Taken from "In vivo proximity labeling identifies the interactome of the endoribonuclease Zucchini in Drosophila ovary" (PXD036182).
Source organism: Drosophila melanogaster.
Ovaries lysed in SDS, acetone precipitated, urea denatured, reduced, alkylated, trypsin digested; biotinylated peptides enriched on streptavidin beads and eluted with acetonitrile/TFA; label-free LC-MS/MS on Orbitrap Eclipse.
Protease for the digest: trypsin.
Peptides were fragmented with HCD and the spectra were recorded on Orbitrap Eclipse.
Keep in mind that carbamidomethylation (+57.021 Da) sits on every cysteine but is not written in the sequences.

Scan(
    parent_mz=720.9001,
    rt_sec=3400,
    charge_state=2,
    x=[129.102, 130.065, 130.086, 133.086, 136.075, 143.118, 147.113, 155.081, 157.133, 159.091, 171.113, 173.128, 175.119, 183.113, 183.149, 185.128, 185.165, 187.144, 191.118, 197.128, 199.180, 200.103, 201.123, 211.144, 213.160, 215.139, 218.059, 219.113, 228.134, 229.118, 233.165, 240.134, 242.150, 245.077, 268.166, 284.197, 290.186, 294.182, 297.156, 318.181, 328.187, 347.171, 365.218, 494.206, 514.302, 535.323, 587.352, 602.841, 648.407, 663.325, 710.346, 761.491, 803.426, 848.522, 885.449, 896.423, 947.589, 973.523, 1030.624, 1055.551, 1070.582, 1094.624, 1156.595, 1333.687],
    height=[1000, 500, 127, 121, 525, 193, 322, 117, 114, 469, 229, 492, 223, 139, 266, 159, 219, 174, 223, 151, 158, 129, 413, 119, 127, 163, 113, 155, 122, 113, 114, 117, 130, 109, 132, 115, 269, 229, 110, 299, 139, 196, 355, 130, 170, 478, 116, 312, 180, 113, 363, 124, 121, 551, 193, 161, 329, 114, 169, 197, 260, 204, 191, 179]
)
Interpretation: FAQM(ox)VSLIGIAFK
P(correct): 99%
Molecular formula: C68H109N15O17S | Precursor error: +0.7 ppm | Intensity explained: 37% | Taxon: Drosophila melanogaster | Order not fixed by the main ion series: F1-A2, G9-I10
Peak annotations:
ion	m/z
y1	147.113
y2	294.182
y3	365.218
y5	535.323
y6	648.407
y7	761.491
y8	848.522
y9	947.589
y10	1094.624
b2	219.113
b3	347.171
b4	494.206
y1-H2O	129.102
y1-NH3	130.086
y10-CH4SO	1030.624
y11-H2O++	602.841
a2	191.118
int GIA	242.150
int LIG	284.197